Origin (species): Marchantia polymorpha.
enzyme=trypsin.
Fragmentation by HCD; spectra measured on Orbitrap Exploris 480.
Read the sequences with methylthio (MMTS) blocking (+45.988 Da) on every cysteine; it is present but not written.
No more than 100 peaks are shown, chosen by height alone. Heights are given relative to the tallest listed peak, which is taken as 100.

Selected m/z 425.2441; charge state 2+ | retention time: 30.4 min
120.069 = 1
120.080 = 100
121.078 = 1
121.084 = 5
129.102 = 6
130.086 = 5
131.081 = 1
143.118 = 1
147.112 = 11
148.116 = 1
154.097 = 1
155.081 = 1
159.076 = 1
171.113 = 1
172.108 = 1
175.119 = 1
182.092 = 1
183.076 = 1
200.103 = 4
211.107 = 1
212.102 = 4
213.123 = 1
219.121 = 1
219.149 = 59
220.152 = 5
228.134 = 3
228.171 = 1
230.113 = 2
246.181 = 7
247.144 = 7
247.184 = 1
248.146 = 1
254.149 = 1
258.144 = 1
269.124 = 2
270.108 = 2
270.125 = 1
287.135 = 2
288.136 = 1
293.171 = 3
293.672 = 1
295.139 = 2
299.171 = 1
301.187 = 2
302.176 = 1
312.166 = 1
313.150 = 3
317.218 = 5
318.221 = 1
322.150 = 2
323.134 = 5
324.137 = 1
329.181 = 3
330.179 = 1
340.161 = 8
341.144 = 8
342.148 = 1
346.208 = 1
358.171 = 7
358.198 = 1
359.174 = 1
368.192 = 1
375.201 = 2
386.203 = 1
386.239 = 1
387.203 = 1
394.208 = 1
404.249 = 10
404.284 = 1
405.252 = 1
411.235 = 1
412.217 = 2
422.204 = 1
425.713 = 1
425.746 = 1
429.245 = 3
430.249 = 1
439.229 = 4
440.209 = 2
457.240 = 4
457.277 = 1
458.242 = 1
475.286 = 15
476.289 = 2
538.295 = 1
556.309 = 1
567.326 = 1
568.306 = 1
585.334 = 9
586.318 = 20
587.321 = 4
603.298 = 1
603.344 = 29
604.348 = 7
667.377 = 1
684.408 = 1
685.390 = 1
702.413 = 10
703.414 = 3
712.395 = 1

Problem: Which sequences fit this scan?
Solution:
1) FVQASAVK (99%)

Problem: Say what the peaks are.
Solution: 120.080: F immonium, 121.084: F immonium isotope, 129.102: y1-H2O, 130.086: y1-NH3, 131.081: int AS-CO, 143.118: int AV-CO, 147.112: y1, 148.116: y1 isotope, 159.076: int AS, 171.113: int AV, 172.108: int QA-CO, 200.103: int QA, 212.102: int ASA-H2O, 219.149: a2, 220.152: a2 isotope, 228.134: int VQ, 228.171: y2-H2O, 230.113: int ASA, 246.181: y2, 247.144: b2, 247.184: y2 isotope, 248.146: b2 isotope, 258.144: int SAV, 269.124: int QAS-H2O, 270.125: int QAS-H2O isotope, 287.135: int QAS, 288.136: int QAS isotope, 293.171: y6-H2O²⁺, 293.672: y6-H2O²⁺ isotope, 299.171: int VQA, 302.176: y6²⁺, 317.218: y3, 318.221: y3 isotope, 329.181: int ASAV, 358.171: b3-NH3, 359.174: b3-NH3 isotope, 375.201: b3, 386.203: int VQAS, 386.239: y4-H2O, 387.203: int VQAS isotope, 404.249: y4, 405.252: y4 isotope, 457.277: y5-H2O, 475.286: y5, 476.289: y5 isotope, 585.334: y6-H2O, 586.318: y6-NH3, 587.321: y6-NH3 isotope, 603.344: y6, 604.348: y6 isotope, 684.408: y7-H2O, 685.390: y7-NH3, 702.413: y7, 703.414: y7 isotope